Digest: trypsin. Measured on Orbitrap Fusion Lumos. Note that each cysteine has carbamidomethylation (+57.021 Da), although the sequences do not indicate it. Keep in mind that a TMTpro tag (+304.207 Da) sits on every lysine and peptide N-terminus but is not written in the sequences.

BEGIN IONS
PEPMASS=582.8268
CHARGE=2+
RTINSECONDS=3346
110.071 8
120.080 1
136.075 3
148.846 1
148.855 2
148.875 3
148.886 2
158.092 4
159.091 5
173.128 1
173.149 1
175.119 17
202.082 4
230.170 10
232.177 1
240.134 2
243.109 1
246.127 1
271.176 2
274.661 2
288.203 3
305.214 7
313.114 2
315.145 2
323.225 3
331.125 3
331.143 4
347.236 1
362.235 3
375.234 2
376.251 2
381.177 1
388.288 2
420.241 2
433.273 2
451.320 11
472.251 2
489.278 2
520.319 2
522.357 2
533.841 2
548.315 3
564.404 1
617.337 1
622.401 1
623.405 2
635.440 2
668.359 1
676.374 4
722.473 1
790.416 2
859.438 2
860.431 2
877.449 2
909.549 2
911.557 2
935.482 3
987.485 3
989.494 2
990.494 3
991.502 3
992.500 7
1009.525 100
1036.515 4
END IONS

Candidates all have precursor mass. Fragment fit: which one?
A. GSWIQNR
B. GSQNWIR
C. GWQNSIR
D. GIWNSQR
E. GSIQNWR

It is C, GWQNSIR.

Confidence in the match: 0.99
Fragment ions: y1-NH3 = 158.092 | imm(W) = 159.091 | y1 = 175.119 | y2-NH3 = 271.176 | y2 = 288.203 | intact tag = 305.214 | b1 = 362.235 | y3 = 375.234 | y4-NH3 = 472.251 | y4 = 489.278 | a2 = 520.319 | b2 = 548.315 | y5 = 617.337 | b3 = 676.374 | b4 = 790.416 | b5-H2O = 859.438 | b5 = 877.449